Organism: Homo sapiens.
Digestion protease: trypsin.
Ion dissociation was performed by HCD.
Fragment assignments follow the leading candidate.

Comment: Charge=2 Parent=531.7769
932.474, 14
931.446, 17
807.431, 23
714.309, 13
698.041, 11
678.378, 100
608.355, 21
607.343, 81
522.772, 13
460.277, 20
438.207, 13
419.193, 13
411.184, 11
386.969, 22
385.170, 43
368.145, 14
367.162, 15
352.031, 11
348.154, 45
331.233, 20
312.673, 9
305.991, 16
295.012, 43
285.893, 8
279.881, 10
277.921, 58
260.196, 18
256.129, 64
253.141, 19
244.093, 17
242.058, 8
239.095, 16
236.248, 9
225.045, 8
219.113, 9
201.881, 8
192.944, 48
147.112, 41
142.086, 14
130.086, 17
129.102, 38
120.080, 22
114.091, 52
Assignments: 147.11 -> y1; 260.20 -> y2; 331.23 -> y3; 460.28 -> y4; 607.34 -> y5; 678.38 -> y6; 807.43 -> y7; 142.09 -> b1; 256.13 -> b2; 385.17 -> b3; 129.10 -> y1-18; 130.09 -> y1-17; 367.16 -> b3-18; 368.15 -> b3-17; 714.31 -> b6-18; 114.09 -> a1; 522.77 -> p-18(2+); 219.11 -> AF internal; 244.09 -> NE internal; 348.15 -> EAF internal; 419.19 -> AFEA internal; 120.08 -> imm F
Peptide candidates:
1. (+42.01)-VNEAFEALK (prob. 0.99)
Modifications: acetylation on the N-terminus
Formula: C48H75N11O16
Explained intensity: 64%
Bond coverage: 8 of 8
Protein's organism: Homo sapiens
Order taken from the database: none